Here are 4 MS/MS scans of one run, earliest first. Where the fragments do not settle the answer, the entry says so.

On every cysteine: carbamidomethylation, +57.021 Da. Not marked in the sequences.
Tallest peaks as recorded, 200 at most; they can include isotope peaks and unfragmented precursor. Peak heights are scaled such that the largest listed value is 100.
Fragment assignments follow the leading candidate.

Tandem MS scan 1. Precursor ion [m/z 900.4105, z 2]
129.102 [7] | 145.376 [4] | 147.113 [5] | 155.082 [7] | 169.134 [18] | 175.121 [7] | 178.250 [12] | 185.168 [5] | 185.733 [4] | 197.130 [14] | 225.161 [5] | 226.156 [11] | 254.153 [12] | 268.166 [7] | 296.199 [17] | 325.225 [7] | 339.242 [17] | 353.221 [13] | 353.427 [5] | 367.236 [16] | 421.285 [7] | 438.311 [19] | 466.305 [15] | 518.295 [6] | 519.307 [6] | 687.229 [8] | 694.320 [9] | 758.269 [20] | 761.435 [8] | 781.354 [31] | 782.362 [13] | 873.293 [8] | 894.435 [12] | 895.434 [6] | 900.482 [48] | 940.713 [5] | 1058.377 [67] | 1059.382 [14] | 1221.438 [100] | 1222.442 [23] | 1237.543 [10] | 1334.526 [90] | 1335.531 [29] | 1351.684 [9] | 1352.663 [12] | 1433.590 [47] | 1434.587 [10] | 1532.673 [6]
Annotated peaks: no assignments
Candidate sequences: none found

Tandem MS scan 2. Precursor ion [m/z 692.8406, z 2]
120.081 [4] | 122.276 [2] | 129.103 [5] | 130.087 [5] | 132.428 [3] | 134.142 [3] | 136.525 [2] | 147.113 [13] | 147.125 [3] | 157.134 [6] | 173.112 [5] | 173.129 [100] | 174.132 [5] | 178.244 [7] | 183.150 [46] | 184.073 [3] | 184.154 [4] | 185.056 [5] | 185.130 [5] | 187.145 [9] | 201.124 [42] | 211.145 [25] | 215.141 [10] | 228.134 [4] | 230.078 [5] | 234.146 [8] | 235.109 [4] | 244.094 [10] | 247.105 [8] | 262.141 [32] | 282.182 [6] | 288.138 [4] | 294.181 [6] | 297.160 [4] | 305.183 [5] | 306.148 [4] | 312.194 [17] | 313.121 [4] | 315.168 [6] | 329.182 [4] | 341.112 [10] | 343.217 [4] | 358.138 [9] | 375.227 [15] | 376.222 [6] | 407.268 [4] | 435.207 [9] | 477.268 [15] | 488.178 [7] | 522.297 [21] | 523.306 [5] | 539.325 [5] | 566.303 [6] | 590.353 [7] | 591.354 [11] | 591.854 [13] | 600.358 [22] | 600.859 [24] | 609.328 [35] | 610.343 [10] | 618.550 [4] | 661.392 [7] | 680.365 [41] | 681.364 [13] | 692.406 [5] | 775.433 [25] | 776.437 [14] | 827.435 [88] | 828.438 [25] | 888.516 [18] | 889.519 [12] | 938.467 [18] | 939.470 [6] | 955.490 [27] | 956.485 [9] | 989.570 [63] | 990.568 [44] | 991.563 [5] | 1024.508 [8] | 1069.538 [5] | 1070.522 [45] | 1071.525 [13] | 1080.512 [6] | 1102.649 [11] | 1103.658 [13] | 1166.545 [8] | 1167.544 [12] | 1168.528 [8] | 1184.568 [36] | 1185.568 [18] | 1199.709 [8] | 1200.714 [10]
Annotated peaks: no assignments
Candidate sequences: unidentified
Part of the spectrum fits: LAPITLNAITAASK, 2+, precursor 692.41. Ions: y1 147.113, b2 185.130, y2 234.146, b3 282.182, y3 305.183, y4 376.222, y5 477.268, y6 590.353, y7 661.392, y8 775.433, y9 888.516, y10 989.570, y11 1102.649

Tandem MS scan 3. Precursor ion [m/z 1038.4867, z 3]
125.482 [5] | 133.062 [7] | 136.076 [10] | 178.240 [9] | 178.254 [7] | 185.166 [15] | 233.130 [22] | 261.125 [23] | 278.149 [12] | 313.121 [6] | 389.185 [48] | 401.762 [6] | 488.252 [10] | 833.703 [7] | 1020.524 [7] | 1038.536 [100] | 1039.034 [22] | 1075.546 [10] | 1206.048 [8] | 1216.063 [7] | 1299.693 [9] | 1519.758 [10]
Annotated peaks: no assignments
Candidate sequences: unassigned

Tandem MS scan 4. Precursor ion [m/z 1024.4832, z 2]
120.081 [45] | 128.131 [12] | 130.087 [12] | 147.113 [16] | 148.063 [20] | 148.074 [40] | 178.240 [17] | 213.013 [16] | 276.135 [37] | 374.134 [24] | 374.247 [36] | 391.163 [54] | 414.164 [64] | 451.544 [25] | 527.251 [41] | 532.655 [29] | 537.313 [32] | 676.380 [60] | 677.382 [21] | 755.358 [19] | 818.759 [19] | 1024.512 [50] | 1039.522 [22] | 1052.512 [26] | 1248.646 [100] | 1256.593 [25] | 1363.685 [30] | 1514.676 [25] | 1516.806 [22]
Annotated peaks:
120.081 imm F
130.087 y1-NH3
147.113 y1
276.135 b2
374.134 b3-NH3
391.163 b3
1052.512 y9
1248.646 y11
1363.685 y12
Candidate sequences:
1. FQDFFDPVANTIDDIYK (prob. 90%)
Chemical formula: C96H134N20O30
Cleavages seen: 6 of 16
Protein match: Structural maintenance of chromosomes protein 1 (him-1, O01789)

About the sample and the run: The sample is from Caenorhabditis elegans. Conditions of this sample: material: whole body; genotype: wild type; treatment: Pseudomonas lurida MYb11; time: 12 h post L4 (young adult); medium: peptone-free medium plates. The proteins were cleaved with trypsin. Fragmentation: HCD; instrument: Orbitrap Fusion Lumos.